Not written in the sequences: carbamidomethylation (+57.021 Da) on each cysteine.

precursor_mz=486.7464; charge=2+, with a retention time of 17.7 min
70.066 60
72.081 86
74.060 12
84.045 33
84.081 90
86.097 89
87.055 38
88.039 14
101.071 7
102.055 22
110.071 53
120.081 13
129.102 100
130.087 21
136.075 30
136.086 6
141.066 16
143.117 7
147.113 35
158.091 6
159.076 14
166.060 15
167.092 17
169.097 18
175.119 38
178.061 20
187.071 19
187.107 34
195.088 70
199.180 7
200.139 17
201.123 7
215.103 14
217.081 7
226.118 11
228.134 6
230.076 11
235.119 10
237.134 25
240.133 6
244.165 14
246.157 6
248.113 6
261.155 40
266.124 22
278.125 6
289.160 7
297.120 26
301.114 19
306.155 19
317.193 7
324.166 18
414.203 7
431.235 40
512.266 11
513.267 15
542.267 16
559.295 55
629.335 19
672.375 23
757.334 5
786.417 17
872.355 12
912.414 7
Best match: ADNLQNAAR
Certainty: high, 99%
Mods: none | Calculated monoisotopic mass: 971.4785 Da | Precursor error: -0.2 ppm | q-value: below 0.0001 | Measured neutral mass: 971.478 Da
Peak labels:
70.066 60 none
72.081 86 none
74.060 12 none
84.045 33 Imm-Q-NH3
84.081 90 none
86.097 89 Imm-L/I
87.055 38 Imm-N
88.039 14 Imm-D
101.071 7 Imm-Q
102.055 22 none
110.071 53 none
120.081 13 none
129.102 100 none
130.087 21 none
136.075 30 none
136.086 6 none
141.066 16 none
143.117 7 none
147.113 35 none
158.091 6 y1-NH3
159.076 14 a2
166.060 15 none
167.092 17 none
169.097 18 none
175.119 38 y1
178.061 20 none
187.071 19 b2
187.107 34 none
195.088 70 none
199.180 7 none
200.139 17 none
201.123 7 none
215.103 14 none
217.081 7 none
226.118 11 none
228.134 6 none
230.076 11 none
235.119 10 none
237.134 25 none
240.133 6 none
244.165 14 none
246.157 6 y2
248.113 6 none
261.155 40 none
266.124 22 none
278.125 6 none
289.160 7 none
297.120 26 none
301.114 19 b3
306.155 19 none
317.193 7 y3
324.166 18 none
414.203 7 b4
431.235 40 y4
512.266 11 none
513.267 15 none
542.267 16 none
559.295 55 y5
629.335 19 none
672.375 23 y6
757.334 5 none
786.417 17 y7
872.355 12 none
912.414 7 none

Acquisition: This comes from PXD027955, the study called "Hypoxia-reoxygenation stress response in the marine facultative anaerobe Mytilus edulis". Material from Mytilus edulis was analysed. The study tests how isolated mitochondria of the blue mussel respond to acute hypoxia-reoxygenation stress (10 min anoxia then 15 min reoxygenation) compared with normoxic controls. Enriched mitochondrial phosphoproteins were analysed by label-free LC-MS/MS in five biological replicates per condition. Experimental condition: material: digestive gland mitochondria; extract: phosphoprotein enrichment; treatment: hypoxia-reoxygenation (10 min anoxia, 15 min reoxygenation). The digest was prepared with trypsin. Instrument | Q Exactive.